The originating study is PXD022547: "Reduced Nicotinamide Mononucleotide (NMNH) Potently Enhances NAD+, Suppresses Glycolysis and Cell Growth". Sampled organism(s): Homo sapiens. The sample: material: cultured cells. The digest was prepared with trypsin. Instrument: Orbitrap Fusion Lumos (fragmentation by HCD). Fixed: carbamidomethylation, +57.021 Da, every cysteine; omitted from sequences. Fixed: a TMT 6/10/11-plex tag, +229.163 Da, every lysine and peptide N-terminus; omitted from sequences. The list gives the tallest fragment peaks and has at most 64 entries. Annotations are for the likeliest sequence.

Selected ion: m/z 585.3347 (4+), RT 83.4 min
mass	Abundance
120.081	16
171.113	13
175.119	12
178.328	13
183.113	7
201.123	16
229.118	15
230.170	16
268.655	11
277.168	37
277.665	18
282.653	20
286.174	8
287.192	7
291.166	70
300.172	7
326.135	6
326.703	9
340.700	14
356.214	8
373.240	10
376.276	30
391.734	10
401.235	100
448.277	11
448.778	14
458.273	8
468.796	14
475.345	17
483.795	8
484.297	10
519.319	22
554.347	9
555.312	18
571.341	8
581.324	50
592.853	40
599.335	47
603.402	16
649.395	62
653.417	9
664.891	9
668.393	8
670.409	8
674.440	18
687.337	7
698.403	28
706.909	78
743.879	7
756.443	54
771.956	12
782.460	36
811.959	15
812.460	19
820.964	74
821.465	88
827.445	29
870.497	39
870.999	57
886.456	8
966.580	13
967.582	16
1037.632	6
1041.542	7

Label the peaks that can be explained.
[(120.081, "imm F"), (171.113, "internal-GL"), (175.119, "y1"), (183.113, "internal-TV-H2O"), (201.123, "internal-TV"), (229.118, "internal-VE"), (230.170, "tag ion"), (287.192, "b1"), (373.240, "a2"), (401.235, "b2"), (468.796, "y6²⁺"), (519.319, "y7²⁺"), (571.341, "a4"), (581.324, "b4-H2O"), (592.853, "y8²⁺"), (599.335, "b4"), (649.395, "y9²⁺"), (670.409, "a5"), (698.403, "b5"), (706.909, "y10²⁺"), (756.443, "y11²⁺"), (811.959, "y12-H2O²⁺"), (812.460, "y12-H2O²⁺ M+1"), (820.964, "y12²⁺"), (821.465, "y12²⁺ M+1"), (827.445, "b6"), (870.497, "y13²⁺"), (870.999, "y13²⁺ M+1"), (1037.632, "y7"), (1041.542, "b8")]

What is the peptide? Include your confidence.
- GNPTVEVDLFTSKGLFR: 0.99
Apparently also in the isolation window: VGPAVELALAQVK (3+), giving y1 376.276, y2 475.345, b4 554.347, y3 603.402, b5 653.417, y4 674.440, b6 782.460, b8 966.580